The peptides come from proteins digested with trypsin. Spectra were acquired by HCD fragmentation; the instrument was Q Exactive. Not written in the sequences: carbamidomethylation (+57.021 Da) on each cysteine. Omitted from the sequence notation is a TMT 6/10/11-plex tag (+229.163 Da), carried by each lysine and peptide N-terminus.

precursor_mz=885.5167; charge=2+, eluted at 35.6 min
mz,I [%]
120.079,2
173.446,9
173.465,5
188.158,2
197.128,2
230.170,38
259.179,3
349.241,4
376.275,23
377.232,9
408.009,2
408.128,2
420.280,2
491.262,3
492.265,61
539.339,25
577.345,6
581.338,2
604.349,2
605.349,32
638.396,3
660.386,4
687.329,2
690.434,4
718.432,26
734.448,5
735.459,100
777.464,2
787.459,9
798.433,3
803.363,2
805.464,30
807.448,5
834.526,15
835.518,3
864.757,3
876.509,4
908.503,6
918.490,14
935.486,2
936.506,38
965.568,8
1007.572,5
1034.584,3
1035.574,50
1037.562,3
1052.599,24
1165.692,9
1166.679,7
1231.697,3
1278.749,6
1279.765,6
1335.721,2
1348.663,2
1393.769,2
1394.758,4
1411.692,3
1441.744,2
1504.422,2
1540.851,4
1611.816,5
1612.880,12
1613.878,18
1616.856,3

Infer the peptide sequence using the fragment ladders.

The neutral mass is 1769.019 Da for the 2+ precursor at m/z 885.5167.

y series | from C-terminus | start H2O + H+ (19.018):
y1 376.275: +357.257 = K(+229.16)
y2 539.339: +163.064 = Y
y4 735.459: +196.120 = a gap that may be P + V (this step gives no order)
y5 834.526: +99.067 = V
y6 965.568: +131.042 = M
y7 1052.599: +87.031 = S
y8 1165.692: +113.093 = L/I
From the last y ion to the intact peptide (MH+): 604.33 = an open gap

The b ladder begins at 1.007 (a proton) and is read from the N-terminus:
b2 492.265: +491.258 = a gap that may be D + F, or M + M, after taking off the terminal +229.16 (this step gives no order)
b3 605.349: +113.084 = L/I
b4 718.432: +113.083 = L/I
b5 805.464: +87.032 = S
b6 936.506: +131.042 = M
b7 1035.574: +99.068 = V
b9 1231.697: +196.123 = a gap that may be P + V (this step gives no order)
b10 1394.758: +163.061 = Y
MH+ - H2O - last b ion: 357.26 = K(+229.16)

The steps fix {491.258}LLSMV{196.123}YK, where a mass stands for residues that they leave open. Read L as L or I.

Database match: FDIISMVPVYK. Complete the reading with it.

Gap 491.258 -> [+229.1629]-FD (491.258)
Gap 196.123 -> PV (196.121)
Calculated mass 1769.020 Da; observed 1769.019 Da.

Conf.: confident, 99%
Ions assigned:
y1 +K: 376.275
y2 +Y: 539.339
y4 +PV: 735.459
y5 +V: 834.526
y6 +M: 965.568
y7 +S: 1052.599
y8 +I: 1165.692
b2 +FD: 492.265
b3 +I: 605.349
b4 +I: 718.432
b5 +S: 805.464
b6 +M: 936.506
b7 +V: 1035.574
b9 +PV: 1231.697
b10 +Y: 1394.758
y7-H2O: 1034.584
b5-H2O: 787.459
b6-H2O: 918.490
a1: 349.241
a4: 690.434
a5: 777.464
a7: 1007.572
precursor-H2O 2+: 876.509
VP internal: 197.128
immonium F: 120.079
intact tag: 230.170